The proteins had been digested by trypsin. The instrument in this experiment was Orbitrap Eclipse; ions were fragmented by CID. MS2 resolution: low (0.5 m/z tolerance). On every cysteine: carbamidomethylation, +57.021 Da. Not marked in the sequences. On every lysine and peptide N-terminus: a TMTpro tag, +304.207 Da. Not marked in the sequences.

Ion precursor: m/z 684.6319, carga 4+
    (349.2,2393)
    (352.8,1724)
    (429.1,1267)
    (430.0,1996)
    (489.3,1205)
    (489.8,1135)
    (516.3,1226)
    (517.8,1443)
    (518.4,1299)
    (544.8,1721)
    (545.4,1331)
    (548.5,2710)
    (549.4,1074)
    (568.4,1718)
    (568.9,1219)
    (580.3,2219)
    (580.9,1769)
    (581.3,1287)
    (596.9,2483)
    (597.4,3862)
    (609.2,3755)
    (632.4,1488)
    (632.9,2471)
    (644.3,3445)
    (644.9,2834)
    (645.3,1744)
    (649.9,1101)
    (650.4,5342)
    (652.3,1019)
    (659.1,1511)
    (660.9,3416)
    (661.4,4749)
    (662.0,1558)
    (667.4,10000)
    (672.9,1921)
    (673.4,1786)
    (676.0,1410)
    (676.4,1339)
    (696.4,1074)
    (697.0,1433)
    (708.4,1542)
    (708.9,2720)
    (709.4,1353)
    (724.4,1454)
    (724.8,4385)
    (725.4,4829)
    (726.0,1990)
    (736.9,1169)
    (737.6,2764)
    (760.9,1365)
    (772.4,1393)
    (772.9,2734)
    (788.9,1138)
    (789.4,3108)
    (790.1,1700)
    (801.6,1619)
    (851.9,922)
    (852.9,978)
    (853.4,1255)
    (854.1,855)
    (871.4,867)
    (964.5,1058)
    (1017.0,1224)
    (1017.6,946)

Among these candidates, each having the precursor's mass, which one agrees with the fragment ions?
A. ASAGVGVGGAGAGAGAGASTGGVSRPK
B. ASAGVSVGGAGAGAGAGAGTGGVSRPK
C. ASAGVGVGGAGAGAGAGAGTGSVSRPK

Candidate C.

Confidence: very high, 99%
Explained peaks:
b3-H2O or b10(2+)	516.3
y2	548.5
y2 iso1	549.4
b13(2+)	609.2
b14(2+)	644.3
y11(2+)	660.9
b15(2+)	672.9
b16(2+)	708.4
y13(2+)	725.4
b17(2+)	736.9
b18(2+)	772.4
y15(2+)	789.4
y17(2+)	852.9